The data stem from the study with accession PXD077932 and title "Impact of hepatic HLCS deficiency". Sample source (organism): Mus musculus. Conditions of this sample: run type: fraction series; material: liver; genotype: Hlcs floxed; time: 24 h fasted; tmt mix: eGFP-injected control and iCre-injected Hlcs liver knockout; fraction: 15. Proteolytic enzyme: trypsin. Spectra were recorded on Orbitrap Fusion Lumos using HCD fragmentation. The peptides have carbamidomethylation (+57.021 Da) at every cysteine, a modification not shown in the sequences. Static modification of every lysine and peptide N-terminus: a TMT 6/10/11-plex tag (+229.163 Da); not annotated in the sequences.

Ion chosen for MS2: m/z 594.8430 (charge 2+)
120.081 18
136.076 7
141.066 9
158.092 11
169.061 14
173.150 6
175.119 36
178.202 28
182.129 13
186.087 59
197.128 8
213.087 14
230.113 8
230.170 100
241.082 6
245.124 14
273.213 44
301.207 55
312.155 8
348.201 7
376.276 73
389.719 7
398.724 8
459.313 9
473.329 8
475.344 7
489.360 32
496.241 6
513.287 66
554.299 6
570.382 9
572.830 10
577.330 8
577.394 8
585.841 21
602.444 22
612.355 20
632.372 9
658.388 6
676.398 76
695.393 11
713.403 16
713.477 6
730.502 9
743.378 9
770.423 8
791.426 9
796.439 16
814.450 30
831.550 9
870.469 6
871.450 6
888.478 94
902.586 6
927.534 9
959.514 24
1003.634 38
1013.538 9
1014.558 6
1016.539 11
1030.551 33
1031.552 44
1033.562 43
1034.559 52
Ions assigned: 175.119: y1; 577.330: y5; 676.398: y6; 791.426: y7; 888.478: y8; 301.207: b1; 513.287: b3; 612.355: b4; 713.403: b5; 814.450: b6; 927.534: b7; 1014.558: b8; 158.092: y1-NH3; 245.124: y2-NH3; 658.388: y6-H2O; 870.469: y8-H2O; 871.450: y8-NH3; 695.393: b5-H2O; 796.439: b6-H2O; 273.213: a1; 585.841: precursor-H2O(2+); 213.087: internal PD; 312.155: internal PDV; 230.170: tag ion
Putative peptide: APDVTTLSR (99%)
Modifications: only the fixed ones; Elemental formula: C48[13C]4H90N13[15N]O17; Explained intensity: 49%; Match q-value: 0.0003; From protein: Nicastrin (Ncstn, P57716); Organism: Mus musculus; Measured neutral mass: 1187.671 Da